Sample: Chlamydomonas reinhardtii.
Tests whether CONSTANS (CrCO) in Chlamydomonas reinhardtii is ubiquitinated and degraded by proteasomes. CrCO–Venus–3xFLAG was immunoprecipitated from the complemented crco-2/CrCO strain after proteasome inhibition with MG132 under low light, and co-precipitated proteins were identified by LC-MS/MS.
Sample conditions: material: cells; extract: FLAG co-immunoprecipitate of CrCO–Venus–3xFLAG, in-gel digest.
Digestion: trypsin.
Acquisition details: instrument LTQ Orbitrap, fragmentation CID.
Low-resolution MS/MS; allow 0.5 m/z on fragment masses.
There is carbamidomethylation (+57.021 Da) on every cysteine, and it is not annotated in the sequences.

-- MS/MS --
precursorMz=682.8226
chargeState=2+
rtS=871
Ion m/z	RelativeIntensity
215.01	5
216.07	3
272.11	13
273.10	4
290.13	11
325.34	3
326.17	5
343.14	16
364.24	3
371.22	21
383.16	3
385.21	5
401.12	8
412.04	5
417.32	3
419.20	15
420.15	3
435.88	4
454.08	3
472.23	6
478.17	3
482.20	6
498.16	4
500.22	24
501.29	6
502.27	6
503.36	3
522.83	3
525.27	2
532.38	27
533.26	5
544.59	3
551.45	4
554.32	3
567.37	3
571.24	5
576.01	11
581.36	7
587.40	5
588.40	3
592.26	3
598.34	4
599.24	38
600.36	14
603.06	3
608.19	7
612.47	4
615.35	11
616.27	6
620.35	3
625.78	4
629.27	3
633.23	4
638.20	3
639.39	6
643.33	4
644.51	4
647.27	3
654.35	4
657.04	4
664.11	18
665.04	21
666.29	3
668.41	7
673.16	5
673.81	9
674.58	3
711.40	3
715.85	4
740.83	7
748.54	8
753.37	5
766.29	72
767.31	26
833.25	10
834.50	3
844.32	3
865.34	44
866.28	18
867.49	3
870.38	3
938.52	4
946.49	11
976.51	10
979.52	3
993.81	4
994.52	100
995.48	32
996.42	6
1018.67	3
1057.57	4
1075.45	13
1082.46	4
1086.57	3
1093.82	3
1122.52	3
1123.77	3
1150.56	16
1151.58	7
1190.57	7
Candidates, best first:
- DVGVEVSM[+15.9949]LEDR | 0.99
Calculated monoisotopic mass: 1363.6289 Da
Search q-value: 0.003
Source protein: Sfi1 spindle body domain-containing protein (CHLRE_04g215800v5, A0A2K3DTQ9)
Position in protein: 1228-1239
Species: Chlamydomonas reinhardtii
Measured neutral mass: 1363.631 Da
Peak identities: b2 at 215.01, b3 at 272.11, y2 at 290.13, a4 at 343.14, b4 at 371.22, y3-H2O at 401.12, y3 at 419.20, y3 isotope at 420.15, a5 at 472.23, b5-H2O at 482.20, b5 at 500.22, b5 isotope at 501.29, y4 at 532.38, y4 isotope at 533.26, y10++ at 576.01, b6-H2O at 581.36, b6 at 599.24, b6 isotope at 600.36, parent-H2O++ at 673.81, y6 at 766.29, y6 isotope at 767.31, b8 at 833.25, y7 at 865.34, y7 isotope at 866.28, b9 at 946.49, y8-H2O at 976.51, y8 at 994.52, y8 isotope at 995.48, b10-H2O at 1057.57, b10 at 1075.45, y10 at 1150.56, y10 isotope at 1151.58, b11 at 1190.57